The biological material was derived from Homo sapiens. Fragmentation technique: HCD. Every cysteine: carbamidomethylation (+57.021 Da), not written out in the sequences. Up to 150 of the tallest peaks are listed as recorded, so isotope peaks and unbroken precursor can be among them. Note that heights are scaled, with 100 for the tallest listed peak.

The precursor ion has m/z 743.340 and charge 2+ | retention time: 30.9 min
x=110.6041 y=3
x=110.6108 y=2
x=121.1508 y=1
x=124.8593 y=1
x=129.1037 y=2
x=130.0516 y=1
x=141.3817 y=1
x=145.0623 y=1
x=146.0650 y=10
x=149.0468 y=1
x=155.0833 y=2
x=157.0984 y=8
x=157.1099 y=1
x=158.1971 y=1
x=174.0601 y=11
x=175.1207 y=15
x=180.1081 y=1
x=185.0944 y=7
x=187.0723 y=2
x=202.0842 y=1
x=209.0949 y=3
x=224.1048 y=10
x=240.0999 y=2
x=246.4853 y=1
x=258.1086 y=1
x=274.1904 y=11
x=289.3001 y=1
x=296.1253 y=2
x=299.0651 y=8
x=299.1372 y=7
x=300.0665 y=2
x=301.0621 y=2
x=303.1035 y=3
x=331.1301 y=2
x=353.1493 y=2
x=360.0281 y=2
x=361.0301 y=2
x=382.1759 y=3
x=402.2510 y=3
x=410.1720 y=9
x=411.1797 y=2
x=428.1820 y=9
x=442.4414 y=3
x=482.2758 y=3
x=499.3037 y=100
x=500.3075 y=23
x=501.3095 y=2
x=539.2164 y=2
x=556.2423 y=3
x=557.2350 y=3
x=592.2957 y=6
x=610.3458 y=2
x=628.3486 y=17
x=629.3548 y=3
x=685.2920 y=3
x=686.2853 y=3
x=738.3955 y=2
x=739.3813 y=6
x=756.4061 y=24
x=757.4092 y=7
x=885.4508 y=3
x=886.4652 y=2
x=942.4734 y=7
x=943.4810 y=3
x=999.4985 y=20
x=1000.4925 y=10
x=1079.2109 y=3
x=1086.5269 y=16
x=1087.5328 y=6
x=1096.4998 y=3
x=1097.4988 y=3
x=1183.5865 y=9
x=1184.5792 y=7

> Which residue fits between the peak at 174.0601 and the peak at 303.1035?
The interval measures 129.0434 and matches glutamate (E), residue mass 129.0426.

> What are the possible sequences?
1) (ac)-MEPSGGEQEPGAVR, probability 99%

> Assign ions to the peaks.
- 175.1207: y1
- 274.1904: y2
- 402.2510: y4
- 499.3037: y5
- 628.3486: y6
- 756.4061: y7
- 885.4508: y8
- 942.4734: y9
- 999.4985: y10
- 1086.5269: y11
- 1183.5865: y12
- 592.2957: y12^2+
- 174.0601: b1
- 303.1035: b2
- 157.1099: y1-H2O
- 482.2758: y5-NH3
- 738.3955: y7-H2O
- 739.3813: y7-NH3
- 146.0650: a1
- 145.0623: SG internal
- 155.0833: PG internal
- 157.0984: PS-CO internal
- 185.0944: PS internal
- 187.0723: GE internal
- 202.0842: SGG internal
- 299.1372: PSGG internal
- 331.1301: SGGE internal
- 428.1820: PSGGE internal
- 556.2423: PSGGEQ internal
- 500.3075: y5 M+1
- 501.3095: y5 M+2
- 629.3548: y6 M+1
- 757.4092: y7 M+1
- 943.4810: y9 M+1
- 1087.5328: y11 M+1

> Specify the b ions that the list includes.
b1 and b2.

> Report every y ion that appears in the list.
y1, y2, y4, y5, y6, y7, y8, y9, y10, y11 and y12.

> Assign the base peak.
The signal at m/z 499.3037 is annotated y5: the last 5 residues (PGAVR), charge 1+.

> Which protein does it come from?
F-box/LRR-repeat protein 15 (FBXL15, Q9H469), residues 5 to 18.